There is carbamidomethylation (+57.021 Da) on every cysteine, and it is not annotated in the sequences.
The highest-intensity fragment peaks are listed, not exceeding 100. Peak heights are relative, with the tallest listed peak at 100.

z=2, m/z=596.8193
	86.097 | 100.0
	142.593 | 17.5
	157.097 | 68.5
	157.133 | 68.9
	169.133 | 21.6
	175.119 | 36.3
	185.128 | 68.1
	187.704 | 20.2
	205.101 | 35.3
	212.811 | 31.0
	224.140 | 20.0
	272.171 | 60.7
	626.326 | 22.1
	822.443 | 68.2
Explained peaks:
86.097: Imm-L/I
157.133: a(2)+
157.097: int VG
822.443: y(8)+
185.128: b(2)+
272.171: y(2)+
175.119: y(1)+
626.326: y(6)+
Top hit: LAADPVGAPEPR (90%)
Molecular formula: C52H85N15O17
Theoretical neutral mass: 1191.6248 Da
Mass error: -0.6 ppm
Explained intensity: 77%
Observed mass: 1191.624 Da

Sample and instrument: This one is from Microbacterium sp. LEw-1055. Sample details: strain: Viu22. The digestion used trypsin. These spectra were measured on Q Exactive HF.